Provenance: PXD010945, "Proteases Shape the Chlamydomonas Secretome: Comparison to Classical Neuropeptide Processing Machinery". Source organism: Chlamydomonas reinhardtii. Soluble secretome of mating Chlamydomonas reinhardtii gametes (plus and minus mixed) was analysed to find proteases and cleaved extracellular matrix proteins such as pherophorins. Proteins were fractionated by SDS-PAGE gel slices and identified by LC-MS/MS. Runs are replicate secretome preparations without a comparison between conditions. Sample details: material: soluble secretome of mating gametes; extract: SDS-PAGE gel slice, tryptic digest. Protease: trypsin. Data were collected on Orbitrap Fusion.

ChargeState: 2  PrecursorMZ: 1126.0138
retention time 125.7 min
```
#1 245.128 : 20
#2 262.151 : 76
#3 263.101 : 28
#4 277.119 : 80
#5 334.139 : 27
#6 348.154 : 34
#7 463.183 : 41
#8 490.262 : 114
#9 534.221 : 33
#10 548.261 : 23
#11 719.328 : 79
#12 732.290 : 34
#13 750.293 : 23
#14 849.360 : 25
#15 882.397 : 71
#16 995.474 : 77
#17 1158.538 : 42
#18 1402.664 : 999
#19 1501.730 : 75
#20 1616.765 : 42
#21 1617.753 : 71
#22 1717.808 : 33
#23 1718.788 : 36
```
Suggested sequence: ADFEATDVPFYLYGGDVESR
Match confidence: 0.99
Close rivals: none
Modified residues: none
Chemical formula: C102H143N23O35
Theoretical neutral mass: 2250.0117 Da
Precursor mass error: +0.6 ppm
Intensity explained: 94%
Bonds covered: 12 of 19
Measured neutral mass: 2250.013 Da
Stretches of unproven order: A1-F3, P9-F10, G14-D16, V17-E18, S19-R20
Fragment annotation:
245.13  y2-NH3
262.15  y2
263.10  int DF
277.12  int FE
334.14  b3
348.15  int FEA
463.18  b4
490.26  y4
534.22  b5
719.33  y7
732.29  b7-H2O
750.29  b7
849.36  b8
882.40  y8
995.47  y9
1158.54  y10
1402.66  y12
1501.73  y13
1616.77  y14
1717.81  y15